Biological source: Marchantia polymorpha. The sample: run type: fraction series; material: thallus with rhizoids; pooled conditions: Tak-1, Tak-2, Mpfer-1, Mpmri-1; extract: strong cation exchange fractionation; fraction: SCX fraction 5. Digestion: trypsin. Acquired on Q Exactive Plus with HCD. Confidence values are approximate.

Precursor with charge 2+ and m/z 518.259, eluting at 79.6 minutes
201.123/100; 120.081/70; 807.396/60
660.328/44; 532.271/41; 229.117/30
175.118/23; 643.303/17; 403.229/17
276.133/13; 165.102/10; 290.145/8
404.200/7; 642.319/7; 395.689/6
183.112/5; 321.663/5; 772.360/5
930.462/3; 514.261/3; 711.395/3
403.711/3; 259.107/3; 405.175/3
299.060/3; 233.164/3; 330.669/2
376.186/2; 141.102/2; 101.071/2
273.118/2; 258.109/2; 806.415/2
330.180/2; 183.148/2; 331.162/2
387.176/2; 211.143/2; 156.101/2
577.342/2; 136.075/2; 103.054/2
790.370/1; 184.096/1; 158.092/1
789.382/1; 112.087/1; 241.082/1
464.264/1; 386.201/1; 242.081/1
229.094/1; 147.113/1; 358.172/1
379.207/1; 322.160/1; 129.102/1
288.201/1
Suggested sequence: DLFQELDR - 99%
PTMs: none; Formula: C45H70N12O16; Explained intensity: 87%; Bonds covered: 6 of 7; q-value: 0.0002; Precursor neutral mass: 1034.503 Da; Residues the ladder does not order: D1-L2
Peak annotations:
201.123/100 "a_2"; 120.081/70 "immonium F"; 807.396/60 "y_6"
660.328/44 "y_5"; 532.271/41 "y_4"; 229.117/30 "b_2"
175.118/23 "y_1"; 643.303/17 "y_5-NH3"; 403.229/17 "y_3"
276.133/13 "int(FQ)"; 165.102/10 "unknown"; 290.145/8 "y_2"
404.200/7 "y_6 2+"; 642.319/7 "y_5-H2O"; 395.689/6 "y_6-NH3 2+"
183.112/5 "unknown"; 321.663/5 "y_5-H2O 2+"; 772.360/5 "unknown"
930.462/3 "unknown"; 514.261/3 "y_4-H2O"; 711.395/3 "unknown"
403.711/3 "unknown"; 259.107/3 "unknown"; 405.175/3 "int(FQE)"
299.060/3 "unknown"; 233.164/3 "unknown"; 330.669/2 "y_5 2+"
376.186/2 "b_3"; 141.102/2 "unknown"; 101.071/2 "immonium Q"
273.118/2 "y_2-NH3"; 258.109/2 "int(QE)"; 806.415/2 "unknown"
330.180/2 "unknown"; 183.148/2 "unknown"; 331.162/2 "unknown"
387.176/2 "unknown"; 211.143/2 "unknown"; 156.101/2 "unknown"
577.342/2 "unknown"; 136.075/2 "unknown"; 103.054/2 "unknown"
790.370/1 "y_6-NH3"; 184.096/1 "unknown"; 158.092/1 "y_1-NH3"
789.382/1 "y_6-H2O"; 112.087/1 "immonium R-NH3"; 241.082/1 "unknown"
464.264/1 "unknown"; 386.201/1 "y_3-NH3"; 242.081/1 "unknown"
229.094/1 "unknown"; 147.113/1 "unknown"; 358.172/1 "b_3-H2O"
379.207/1 "unknown"; 322.160/1 "unknown"; 129.102/1 "unknown"
288.201/1 "unknown"